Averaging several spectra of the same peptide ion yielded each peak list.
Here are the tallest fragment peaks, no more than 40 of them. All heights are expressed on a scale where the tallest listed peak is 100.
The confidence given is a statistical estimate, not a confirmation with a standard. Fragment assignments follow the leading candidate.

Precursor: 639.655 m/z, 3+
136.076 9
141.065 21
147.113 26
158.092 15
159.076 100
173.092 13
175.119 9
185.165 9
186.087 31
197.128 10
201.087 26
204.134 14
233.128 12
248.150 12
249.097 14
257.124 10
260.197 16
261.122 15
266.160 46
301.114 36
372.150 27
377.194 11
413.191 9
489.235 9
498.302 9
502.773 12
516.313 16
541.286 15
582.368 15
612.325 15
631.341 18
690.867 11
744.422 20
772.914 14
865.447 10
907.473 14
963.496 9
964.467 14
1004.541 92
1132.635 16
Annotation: 147.113 = y1, 260.197 = y2, 516.313 = y4, 631.341 = y5, 744.422 = y6, 1004.541 = y8, 502.773 = y8 2+, 1132.635 = y9, 772.914 = y12 2+, 498.302 = y4-H2O, 690.867 = y11-NH3 2+, 159.076 = a2, 233.128 = internal PY-CO, 257.124 = internal QQ, 261.122 = internal PY, 266.160 = internal HK, 372.150 = internal DQQ, 413.191 = internal FQH, 489.235 = internal PYLD, 541.286 = internal FQHK, 136.076 = Y immonium
Peptide: DAN[Deamidated]AFQHKPYLDQQLK, probability 0.95
Modified residues: deamidation on N3 | Calculated mass: 1915.9428 Da | Share of listed intensity explained: 63% | Order not fixed by the main ion series: D1-A4, F5-H7, P9-Y10

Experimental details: The origin of the sample is Escherichia coli. Fragmentation technique: HCD.